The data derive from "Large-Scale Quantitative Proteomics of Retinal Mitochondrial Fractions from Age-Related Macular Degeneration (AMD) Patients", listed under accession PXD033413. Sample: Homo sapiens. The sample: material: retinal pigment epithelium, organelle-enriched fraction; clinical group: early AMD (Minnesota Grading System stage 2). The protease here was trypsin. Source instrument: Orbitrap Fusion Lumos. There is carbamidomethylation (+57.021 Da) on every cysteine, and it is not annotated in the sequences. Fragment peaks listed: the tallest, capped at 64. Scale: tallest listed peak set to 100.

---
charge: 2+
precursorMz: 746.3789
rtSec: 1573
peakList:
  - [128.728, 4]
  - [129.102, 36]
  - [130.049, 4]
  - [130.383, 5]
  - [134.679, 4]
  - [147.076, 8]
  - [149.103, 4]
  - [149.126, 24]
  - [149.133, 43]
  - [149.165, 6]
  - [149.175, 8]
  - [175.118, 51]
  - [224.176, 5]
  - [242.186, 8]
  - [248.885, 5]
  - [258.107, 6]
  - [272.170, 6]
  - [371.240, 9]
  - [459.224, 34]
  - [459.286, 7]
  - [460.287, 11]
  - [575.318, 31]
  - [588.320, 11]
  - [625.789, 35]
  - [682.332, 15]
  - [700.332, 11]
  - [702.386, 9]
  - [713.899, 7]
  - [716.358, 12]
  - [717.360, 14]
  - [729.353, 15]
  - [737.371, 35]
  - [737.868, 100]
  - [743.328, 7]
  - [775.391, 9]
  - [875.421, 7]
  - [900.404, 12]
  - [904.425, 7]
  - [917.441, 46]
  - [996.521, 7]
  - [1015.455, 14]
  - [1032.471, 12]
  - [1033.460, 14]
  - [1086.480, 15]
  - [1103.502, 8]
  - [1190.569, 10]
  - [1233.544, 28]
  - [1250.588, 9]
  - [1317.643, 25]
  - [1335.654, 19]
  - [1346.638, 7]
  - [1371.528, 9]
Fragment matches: 175.118: y1 +R, 588.320: y4 +EQR, 717.360: y5 +E, 917.441: y7 +AE, 459.224: y7^2+, 1032.471: y8 +D, 1103.502: y9 +A, 1250.588: y10 +F, 625.789: y10^2+, 682.332: y11^2+ +L, 242.186: b2 +KL, 460.287: b4 +FA, 575.318: b5 +D, 775.391: b7 +AE, 904.425: b8 +E, 1317.643: b11 +EQR, 700.332: y5-NH3, 900.404: y7-NH3, 1086.480: y9-NH3, 1233.544: y10-NH3, 1346.638: y11-NH3, 224.176: b2-H2O, 371.240: b3-H2O, 1015.455: b9-H2O, 737.371: parent-H2O^2+, 737.868: parent-NH3^2+, 258.107: int(EQ)
Possible peptides:
1. KLFADAEEEQRR	0.99
PTMs: none
Chemical formula: C63H102N20O22
Calculated monoisotopic mass: 1490.7478 Da
Precursor error: -3.0 ppm
Explained intensity: 67%
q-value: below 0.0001
Precursor neutral mass: 1490.743 Da